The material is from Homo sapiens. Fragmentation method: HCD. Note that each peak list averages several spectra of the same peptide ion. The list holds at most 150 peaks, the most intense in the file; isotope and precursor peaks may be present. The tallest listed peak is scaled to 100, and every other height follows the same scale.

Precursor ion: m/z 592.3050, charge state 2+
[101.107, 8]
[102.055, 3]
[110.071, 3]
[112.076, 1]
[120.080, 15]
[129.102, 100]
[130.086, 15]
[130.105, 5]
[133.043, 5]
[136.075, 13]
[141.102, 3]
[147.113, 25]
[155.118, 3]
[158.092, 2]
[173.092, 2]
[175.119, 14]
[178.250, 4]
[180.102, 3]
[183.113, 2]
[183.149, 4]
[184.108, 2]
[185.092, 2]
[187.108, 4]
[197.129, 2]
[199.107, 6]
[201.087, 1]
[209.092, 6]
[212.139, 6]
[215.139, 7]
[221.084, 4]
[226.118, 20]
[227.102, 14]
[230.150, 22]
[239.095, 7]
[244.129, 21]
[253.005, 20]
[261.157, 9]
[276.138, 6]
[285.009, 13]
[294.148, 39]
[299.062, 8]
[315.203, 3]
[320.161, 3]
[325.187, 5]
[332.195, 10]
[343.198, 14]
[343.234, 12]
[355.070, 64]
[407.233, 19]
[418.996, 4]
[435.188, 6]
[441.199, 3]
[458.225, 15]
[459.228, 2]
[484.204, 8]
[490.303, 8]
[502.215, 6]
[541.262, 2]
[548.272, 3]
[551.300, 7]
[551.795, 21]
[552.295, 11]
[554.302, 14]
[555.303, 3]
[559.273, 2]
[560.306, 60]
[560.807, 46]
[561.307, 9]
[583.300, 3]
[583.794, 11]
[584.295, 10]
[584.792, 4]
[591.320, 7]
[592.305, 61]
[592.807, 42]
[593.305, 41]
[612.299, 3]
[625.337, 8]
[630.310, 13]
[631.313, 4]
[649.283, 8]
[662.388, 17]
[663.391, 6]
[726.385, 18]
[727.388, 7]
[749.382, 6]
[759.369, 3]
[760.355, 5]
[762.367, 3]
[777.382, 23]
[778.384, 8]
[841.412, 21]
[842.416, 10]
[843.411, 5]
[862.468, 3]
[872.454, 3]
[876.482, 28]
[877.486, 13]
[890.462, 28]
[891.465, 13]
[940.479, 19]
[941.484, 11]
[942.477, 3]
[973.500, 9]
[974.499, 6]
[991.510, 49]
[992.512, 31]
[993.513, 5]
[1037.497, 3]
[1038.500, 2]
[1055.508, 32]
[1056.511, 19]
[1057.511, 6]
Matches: {"KDVDTAFLM(+15.99)K": 0.99}
PTMs: oxidation on M9; Elemental formula: C52H86N12O17S; Theoretical neutral mass: 1182.5955 Da; Share of listed intensity explained: 80%; Cleavages seen: 9 of 9; Protein match: Keratin, type II cuticular Hb2 (KRT82, Q9NSB4); Residues: 227-236; Residues the ladder does not order: none
Ion assignments: 101.107 a1, 120.080 imm. F, 129.102 y1-H2O, 130.086 y1-NH3, 130.105 y1-H2O iso1, 147.113 y1, 173.092 int. TA, 226.118 b2-H2O, 227.102 b2-NH3, 230.150 y2-CH4SO, 244.129 b2, 261.157 int. FL, 276.138 y2-H2O, 294.148 y2, 315.203 a3, 320.161 int. TAF, 325.187 b3-H2O, 332.195 int. AFL, 343.198 b3, 343.234 y3-CH4SO, 407.233 y3, 435.188 int. DTAF, 441.199 b4-NH3, 458.225 b4, 459.228 b4 iso1, 490.303 y4-CH4SO, 541.262 b5-H2O, 554.302 y4, 555.303 y4 iso1, 559.273 b5, 560.306 prec-CH4SO++, 560.807 prec-CH4SO++ iso1, 561.307 prec-CH4SO++ iso2, 583.300 prec-H2O++, 583.794 prec-NH3++, 584.295 prec-NH3++ iso1, 584.792 prec-NH3++ iso2, 592.305 prec++, 592.807 prec++ iso1, 593.305 prec++ iso2, 612.299 b6-H2O, 625.337 y5, 630.310 b6, 631.313 b6 iso1, 662.388 y6-CH4SO, 663.391 y6-CH4SO iso1, 726.385 y6, 727.388 y6 iso1, 749.382 a7, 759.369 b7-H2O, 760.355 b7-NH3, 777.382 b7, 778.384 b7 iso1, 841.412 y7, 842.416 y7 iso1, 843.411 y7 iso2, 862.468 a8, 872.454 b8-H2O, 876.482 y8-CH4SO, 877.486 y8-CH4SO iso1, 890.462 b8, 891.465 b8 iso1, 940.479 y8, 941.484 y8 iso1, 942.477 y8 iso2, 973.500 b9-CH4SO, 974.499 b9-CH4SO iso1, 991.510 y9-CH4SO, 992.512 y9-CH4SO iso1, 993.513 y9-CH4SO iso2, 1037.497 b9, 1038.500 b9 iso1, 1055.508 y9, 1056.511 y9 iso1, 1057.511 y9 iso2